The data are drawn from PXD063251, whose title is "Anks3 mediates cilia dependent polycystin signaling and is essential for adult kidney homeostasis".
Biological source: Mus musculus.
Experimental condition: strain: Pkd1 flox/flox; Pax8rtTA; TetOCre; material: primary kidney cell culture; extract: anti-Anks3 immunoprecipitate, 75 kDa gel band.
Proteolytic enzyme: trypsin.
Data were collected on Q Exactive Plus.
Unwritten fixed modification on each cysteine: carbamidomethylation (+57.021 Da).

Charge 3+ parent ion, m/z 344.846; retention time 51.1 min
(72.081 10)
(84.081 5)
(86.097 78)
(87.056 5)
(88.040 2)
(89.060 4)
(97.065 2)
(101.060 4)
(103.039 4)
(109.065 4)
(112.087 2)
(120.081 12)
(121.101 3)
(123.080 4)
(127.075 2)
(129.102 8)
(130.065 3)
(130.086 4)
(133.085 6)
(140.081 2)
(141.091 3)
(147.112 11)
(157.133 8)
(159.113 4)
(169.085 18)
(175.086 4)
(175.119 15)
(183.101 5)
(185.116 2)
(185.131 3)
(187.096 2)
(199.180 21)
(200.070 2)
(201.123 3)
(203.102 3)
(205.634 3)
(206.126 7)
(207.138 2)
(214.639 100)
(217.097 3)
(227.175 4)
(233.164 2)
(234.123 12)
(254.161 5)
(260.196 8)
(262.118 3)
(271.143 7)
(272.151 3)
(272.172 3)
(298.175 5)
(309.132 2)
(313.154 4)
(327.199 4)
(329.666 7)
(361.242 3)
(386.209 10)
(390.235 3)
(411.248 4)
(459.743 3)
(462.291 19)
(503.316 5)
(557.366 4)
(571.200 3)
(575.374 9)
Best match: NFLDDPRR (high)
Monoisotopic mass: 1031.5148 Da; Backbone bonds with an ion: 6 of 7; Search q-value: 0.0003; Organism: Mus musculus
Labelled peaks:
(72.081 10) ?
(84.081 5) ?
(86.097 78) immonium L/I
(87.056 5) a1
(88.040 2) immonium D
(89.060 4) ?
(97.065 2) ?
(101.060 4) ?
(103.039 4) ?
(109.065 4) ?
(112.087 2) immonium R-NH3
(120.081 12) immonium F
(121.101 3) ?
(123.080 4) ?
(127.075 2) ?
(129.102 8) ?
(130.065 3) ?
(130.086 4) ?
(133.085 6) ?
(140.081 2) ?
(141.091 3) ?
(147.112 11) ?
(157.133 8) ?
(159.113 4) ?
(169.085 18) ?
(175.086 4) ?
(175.119 15) y1
(183.101 5) ?
(185.116 2) ?
(185.131 3) ?
(187.096 2) ?
(199.180 21) ?
(200.070 2) ?
(201.123 3) ?
(203.102 3) ?
(205.634 3) ?
(206.126 7) y3-NH3++
(207.138 2) ?
(214.639 100) y3++
(217.097 3) ?
(227.175 4) ?
(233.164 2) ?
(234.123 12) a2
(254.161 5) internal PR
(260.196 8) ?
(262.118 3) b2
(271.143 7) ?
(272.151 3) y4++
(272.172 3) ?
(298.175 5) ?
(309.132 2) ?
(313.154 4) ?
(327.199 4) ?
(329.666 7) y5++
(361.242 3) ?
(386.209 10) y6++
(390.235 3) ?
(411.248 4) y3-NH3
(459.743 3) y7++
(462.291 19) ?
(503.316 5) ?
(557.366 4) ?
(571.200 3) ?
(575.374 9) ?